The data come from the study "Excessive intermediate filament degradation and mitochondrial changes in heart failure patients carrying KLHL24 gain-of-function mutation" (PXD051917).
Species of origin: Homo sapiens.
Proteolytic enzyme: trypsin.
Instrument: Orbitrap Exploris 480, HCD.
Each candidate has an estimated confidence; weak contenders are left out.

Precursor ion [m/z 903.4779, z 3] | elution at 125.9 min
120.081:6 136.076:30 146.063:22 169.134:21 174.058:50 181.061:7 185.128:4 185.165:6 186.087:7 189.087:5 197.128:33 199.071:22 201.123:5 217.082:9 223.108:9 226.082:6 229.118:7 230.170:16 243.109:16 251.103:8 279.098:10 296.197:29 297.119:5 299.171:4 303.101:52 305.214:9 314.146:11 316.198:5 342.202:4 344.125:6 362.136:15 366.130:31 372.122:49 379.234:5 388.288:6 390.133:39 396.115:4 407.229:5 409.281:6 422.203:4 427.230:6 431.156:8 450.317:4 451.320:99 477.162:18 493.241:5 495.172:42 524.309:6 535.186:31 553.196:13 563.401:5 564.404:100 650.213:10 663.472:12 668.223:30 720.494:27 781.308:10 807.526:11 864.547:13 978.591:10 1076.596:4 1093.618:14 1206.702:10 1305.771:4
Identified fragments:
y1 +K(tmtpro)	451.320
y2 +I	564.404
y3 +V	663.472
y4 +G	720.494
y5 +S	807.526
y6 +G	864.547
y7 +N	978.591
y8 +D	1093.618
y9 +I	1206.702
y10 +V	1305.771
b1 +(ac)-M	174.058
b2 +E	303.101
b3 +S	390.133
b4 +Y	553.196
b5 +D	668.223
b6 +I	781.308
y8-NH3	1076.596
b3-H2O	372.122
b4-H2O	535.186
b5-H2O	650.213
a1	146.063
a3	362.136
internal-PV-CO	169.134
internal-IA	185.128
internal-AN	186.087
internal-ES-CO	189.087
internal-PV	197.128
internal-ES-H2O	199.071
internal-DI-CO	201.123
internal-ES	217.082
internal-SY-CO	223.108
internal-DI	229.118
internal-NQ	243.109
internal-SY	251.103
internal-YD	279.098
internal-PVV	296.197
internal-IAN	299.171
internal-ANQ	314.146
internal-DII	342.202
internal-SYD	366.130
internal-PVVI	409.281
internal-IANQ	427.230
internal-ESYD	495.172
internal-PVVID	524.309
imm(Y)	136.076
tag ion	305.214
Peptide: (ac)-MESYDIIANQPVVIDNGSGVIK(tmtpro)
Match probability: 99%
Could also be: none
Modifications: acetylation on the N-terminus and a TMTpro tag on K22
Formula: C113[13C]7H195N27[15N]2O39S
Monoisotopic mass: 2707.4063 Da
Mass error: +2.0 ppm
Matched intensity: 89%
Bond coverage: 16 of 21
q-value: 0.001
From protein: Beta-centractin (ACTR1B, P42025)
Organism: Homo sapiens
Neutral mass: 2707.412 Da